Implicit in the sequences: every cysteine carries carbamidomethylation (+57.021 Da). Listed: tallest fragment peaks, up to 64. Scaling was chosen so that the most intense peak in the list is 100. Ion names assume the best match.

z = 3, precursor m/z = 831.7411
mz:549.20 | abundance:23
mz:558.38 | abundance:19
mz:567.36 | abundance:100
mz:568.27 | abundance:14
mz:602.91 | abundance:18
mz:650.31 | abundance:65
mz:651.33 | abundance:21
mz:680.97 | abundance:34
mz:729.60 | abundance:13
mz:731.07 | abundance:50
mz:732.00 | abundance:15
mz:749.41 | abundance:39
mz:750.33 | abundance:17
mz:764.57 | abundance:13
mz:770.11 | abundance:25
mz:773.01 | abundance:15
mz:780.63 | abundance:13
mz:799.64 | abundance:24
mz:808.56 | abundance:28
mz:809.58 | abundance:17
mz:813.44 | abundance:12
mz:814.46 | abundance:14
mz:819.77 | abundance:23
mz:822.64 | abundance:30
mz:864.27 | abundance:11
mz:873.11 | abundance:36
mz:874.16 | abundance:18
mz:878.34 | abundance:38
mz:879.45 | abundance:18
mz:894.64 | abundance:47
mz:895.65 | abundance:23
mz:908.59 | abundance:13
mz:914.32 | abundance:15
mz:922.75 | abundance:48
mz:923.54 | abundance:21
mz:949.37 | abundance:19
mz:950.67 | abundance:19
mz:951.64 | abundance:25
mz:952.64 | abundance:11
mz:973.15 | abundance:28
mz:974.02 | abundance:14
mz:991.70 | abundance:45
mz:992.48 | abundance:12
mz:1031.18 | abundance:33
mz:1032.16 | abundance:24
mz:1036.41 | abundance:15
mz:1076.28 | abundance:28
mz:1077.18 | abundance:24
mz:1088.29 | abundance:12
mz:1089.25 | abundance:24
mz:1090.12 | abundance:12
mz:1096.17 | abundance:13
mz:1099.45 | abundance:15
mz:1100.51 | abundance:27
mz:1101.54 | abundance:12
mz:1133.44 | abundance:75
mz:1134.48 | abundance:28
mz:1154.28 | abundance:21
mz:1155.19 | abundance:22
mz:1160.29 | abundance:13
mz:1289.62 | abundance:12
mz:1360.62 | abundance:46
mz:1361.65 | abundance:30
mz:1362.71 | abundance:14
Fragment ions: 549.20 (y4), 567.36 (y10++), 602.91 (y11++), 650.31 (y5), 651.33 (y5 isotope), 680.97 (b12++), 729.60 (b13++), 749.41 (y6), 750.33 (y6 isotope), 773.01 (b14++), 808.56 (b15++), 873.11 (b16++), 878.34 (y7), 879.45 (y7 isotope), 922.75 (b17++), 949.37 (y8), 973.15 (b18++), 991.70 (y17++), 1036.41 (y9), 1096.17 (b20++), 1133.44 (y10), 1134.48 (y10 isotope), 1160.29 (b21++), 1289.62 (b11), 1360.62 (b12), 1361.65 (b12 isotope)
Possible sequences:
* VELGIPHELWDAPSAEVTDMQR - confident
Mods: none
Mass error: +0.4 ppm
Bonds covered: 11 of 21
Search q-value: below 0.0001
Residues whose order the peaks leave open: V1-I5, P6-D11, D19-M20

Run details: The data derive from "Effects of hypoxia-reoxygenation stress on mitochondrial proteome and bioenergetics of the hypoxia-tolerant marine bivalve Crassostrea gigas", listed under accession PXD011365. Organism(s): Magallana gigas. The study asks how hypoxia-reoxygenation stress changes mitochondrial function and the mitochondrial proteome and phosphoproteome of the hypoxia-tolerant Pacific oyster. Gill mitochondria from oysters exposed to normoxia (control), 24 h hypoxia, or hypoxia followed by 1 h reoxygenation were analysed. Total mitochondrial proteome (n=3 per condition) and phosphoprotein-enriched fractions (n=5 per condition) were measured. Proteins were proteolysed with trypsin. Fragments were measured at unit resolution, so match them within 0.5 m/z.